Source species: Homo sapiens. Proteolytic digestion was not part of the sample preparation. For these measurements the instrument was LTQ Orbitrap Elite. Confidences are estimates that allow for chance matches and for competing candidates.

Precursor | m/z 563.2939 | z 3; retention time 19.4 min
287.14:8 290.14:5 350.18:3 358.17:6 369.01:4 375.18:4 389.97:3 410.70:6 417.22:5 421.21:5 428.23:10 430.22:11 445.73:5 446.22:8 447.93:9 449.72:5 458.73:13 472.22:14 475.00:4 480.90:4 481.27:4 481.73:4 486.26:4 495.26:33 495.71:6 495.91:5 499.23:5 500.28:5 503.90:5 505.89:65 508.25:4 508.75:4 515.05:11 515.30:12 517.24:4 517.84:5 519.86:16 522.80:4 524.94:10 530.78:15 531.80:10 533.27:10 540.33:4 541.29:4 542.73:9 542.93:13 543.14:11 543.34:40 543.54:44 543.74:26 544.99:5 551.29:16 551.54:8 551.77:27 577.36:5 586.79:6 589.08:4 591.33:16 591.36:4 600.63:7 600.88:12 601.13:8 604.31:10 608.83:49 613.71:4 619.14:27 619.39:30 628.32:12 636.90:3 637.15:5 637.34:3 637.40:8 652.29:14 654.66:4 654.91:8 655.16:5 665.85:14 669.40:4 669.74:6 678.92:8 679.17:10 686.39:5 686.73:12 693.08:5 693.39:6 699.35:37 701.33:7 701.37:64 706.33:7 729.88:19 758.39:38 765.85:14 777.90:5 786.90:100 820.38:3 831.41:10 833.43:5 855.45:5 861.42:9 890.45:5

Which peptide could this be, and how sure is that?
1. KGPGPGGPGGAGVARGGAGGGP, high, 99%

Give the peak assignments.
287.14 -> y4; 358.17 -> y5; 472.22 -> y7; 628.32 -> y8; 699.35 -> y9; 350.18 -> y9(2+); 855.45 -> y11; 428.23 -> y11(2+); 833.43 -> b11; 417.22 -> b11(2+); 890.45 -> b12; 445.73 -> b12(2+); 495.26 -> b13(2+); 530.78 -> b14(2+); 608.83 -> b15(2+); 637.34 -> b16(2+); 665.85 -> b17(2+); 701.37 -> b18(2+); 729.88 -> b19(2+); 758.39 -> b20(2+); 786.90 -> b21(2+); 486.26 -> b13-H2O(2+); 777.90 -> b21-H2O(2+)

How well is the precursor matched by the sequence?
m/z (calc) = 563.2923; error = +2.9 ppm.

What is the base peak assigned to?
The ion b21(2+) gives the peak at m/z 786.90; it corresponds to the first 21 residues (KGPGPGGPGGAGVARGGAGGG), charge 2+.